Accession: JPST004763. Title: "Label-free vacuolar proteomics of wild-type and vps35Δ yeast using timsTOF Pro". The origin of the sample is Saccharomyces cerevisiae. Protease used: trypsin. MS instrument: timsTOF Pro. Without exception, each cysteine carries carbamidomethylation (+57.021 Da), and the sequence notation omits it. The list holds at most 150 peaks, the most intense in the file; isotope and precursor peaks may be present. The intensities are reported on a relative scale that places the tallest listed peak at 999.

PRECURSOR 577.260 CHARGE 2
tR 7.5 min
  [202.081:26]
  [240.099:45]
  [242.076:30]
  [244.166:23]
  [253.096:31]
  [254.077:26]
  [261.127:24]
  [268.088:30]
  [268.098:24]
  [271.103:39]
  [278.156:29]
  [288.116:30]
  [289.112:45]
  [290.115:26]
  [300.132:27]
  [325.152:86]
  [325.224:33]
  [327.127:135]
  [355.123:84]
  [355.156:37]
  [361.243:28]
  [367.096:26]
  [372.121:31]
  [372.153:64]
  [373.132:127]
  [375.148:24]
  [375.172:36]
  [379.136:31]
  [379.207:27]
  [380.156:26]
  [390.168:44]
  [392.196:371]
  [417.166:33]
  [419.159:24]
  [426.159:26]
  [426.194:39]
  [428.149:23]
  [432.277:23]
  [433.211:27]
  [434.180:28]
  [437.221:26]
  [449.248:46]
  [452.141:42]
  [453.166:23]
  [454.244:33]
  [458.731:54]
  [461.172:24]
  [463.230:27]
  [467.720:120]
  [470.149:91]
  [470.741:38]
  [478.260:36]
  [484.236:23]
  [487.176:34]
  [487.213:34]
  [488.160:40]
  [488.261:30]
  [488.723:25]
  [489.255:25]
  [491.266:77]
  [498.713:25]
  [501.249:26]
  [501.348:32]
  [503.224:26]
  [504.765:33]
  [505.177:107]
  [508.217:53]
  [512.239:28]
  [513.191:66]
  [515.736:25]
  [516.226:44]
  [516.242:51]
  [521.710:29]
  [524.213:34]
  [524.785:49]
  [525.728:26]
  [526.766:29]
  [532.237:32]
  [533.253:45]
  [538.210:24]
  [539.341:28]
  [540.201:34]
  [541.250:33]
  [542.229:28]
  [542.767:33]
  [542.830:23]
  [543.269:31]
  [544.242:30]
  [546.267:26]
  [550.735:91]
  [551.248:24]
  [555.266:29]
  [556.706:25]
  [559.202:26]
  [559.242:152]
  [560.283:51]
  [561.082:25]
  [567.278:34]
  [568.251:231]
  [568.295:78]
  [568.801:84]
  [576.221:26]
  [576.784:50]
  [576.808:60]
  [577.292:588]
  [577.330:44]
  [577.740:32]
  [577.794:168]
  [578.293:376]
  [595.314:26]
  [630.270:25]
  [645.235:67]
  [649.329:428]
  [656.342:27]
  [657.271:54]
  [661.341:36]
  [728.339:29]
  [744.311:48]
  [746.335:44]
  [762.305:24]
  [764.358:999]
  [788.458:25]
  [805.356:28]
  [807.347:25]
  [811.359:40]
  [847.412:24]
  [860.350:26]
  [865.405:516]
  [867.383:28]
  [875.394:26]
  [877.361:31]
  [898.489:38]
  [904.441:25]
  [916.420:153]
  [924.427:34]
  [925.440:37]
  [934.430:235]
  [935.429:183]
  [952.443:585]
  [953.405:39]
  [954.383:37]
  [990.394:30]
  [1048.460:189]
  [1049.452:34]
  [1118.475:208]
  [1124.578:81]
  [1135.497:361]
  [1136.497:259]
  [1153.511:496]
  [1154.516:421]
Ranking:
1. SNSTDASVNMK (prob. 0.99)
Mods: none
Intensity explained: 48%
Cleavages seen: 7 of 10
Protein: Silent chromatin protein ESC1 (ESC1, Q03661)
Location: 1195-1205
Species: Saccharomyces cerevisiae
Observed mass: 1152.505 Da
What each peak is:
  202.081 b2
  261.127 y2-NH3
  271.103 b3-H2O
  278.156 y2
  288.116 internal-TDA
  289.112 b3
  372.153 b4-H2O
  373.132 b4-NH3
  375.148 internal-STDA
  375.172 y3-NH3
  390.168 b4
  392.196 y3
  433.211 y8(2+)
  467.720 y9-H2O(2+)
  487.176 b5-H2O
  488.160 b5-NH3
  491.266 y4
  559.202 b6-NH3
  560.283 y5-H2O
  568.251 precursor-H2O(2+)
  645.235 b7-H2O
  649.329 y6
  744.311 b8-H2O
  746.335 y7-H2O
  764.358 y7
  847.412 y8-H2O
  865.405 y8
  934.430 y9-H2O
  935.429 y9-H2O 13C
  952.443 y9
  990.394 b10-NH3
  1048.460 y10-H2O
  1153.511 precursor
  1154.516 precursor 13C